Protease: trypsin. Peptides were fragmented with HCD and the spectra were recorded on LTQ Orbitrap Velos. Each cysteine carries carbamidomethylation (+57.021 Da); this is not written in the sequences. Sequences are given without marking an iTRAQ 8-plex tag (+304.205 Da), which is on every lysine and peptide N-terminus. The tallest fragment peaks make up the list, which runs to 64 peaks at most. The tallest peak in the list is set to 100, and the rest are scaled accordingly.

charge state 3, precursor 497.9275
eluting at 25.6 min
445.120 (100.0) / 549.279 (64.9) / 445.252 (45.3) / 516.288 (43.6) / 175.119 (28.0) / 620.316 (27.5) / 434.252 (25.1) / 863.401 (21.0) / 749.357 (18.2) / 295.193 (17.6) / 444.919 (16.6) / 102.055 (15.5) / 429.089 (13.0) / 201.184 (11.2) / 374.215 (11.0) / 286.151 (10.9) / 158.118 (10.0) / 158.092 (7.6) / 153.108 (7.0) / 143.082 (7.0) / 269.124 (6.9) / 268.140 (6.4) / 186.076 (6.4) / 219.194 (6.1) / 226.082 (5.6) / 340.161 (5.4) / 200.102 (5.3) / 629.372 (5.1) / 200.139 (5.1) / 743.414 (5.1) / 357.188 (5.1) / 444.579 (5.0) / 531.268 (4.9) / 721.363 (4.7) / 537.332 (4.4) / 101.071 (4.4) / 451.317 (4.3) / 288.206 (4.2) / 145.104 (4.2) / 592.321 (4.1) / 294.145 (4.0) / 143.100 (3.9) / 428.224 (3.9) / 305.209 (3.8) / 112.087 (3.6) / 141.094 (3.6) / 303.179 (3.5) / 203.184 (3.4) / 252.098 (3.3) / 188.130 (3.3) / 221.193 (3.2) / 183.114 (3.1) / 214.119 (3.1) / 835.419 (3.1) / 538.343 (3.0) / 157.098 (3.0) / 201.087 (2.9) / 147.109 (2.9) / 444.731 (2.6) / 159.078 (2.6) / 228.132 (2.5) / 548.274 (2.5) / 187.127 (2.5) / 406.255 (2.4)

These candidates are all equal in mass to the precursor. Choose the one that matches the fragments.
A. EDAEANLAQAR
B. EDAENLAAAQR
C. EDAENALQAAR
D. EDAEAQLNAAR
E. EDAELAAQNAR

Choice B (EDAENLAAAQR). Matching the b and y ions to the spectrum gives 8 for A, 12 for B, 9 for C, 6 for D and 6 for E.

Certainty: confident
Peak assignments: b2 (549.279); y4 (445.252); y5 (516.288); y1 (175.119); b3 (620.316); b1 (434.252); b5 (863.401); b4 (749.357); Imm-E (102.055); y3 (374.215); y2-NH3 (286.151); y1-NH3 (158.092); internal AA (143.082); internal AQ (200.102); y6 (629.372); internal NL-CO (200.139); y7 (743.414); y3-NH3 (357.188); b2-H2O (531.268); a4 (721.363); Imm-Q (101.071); a3 (592.321); y4-NH3 (428.224); cleaved tag (305.209); Imm-R-NH3 (112.087); y2 (303.179); internal AAA (214.119); a5 (835.419); internal AE (201.087); internal NL (228.132); a1 (406.255)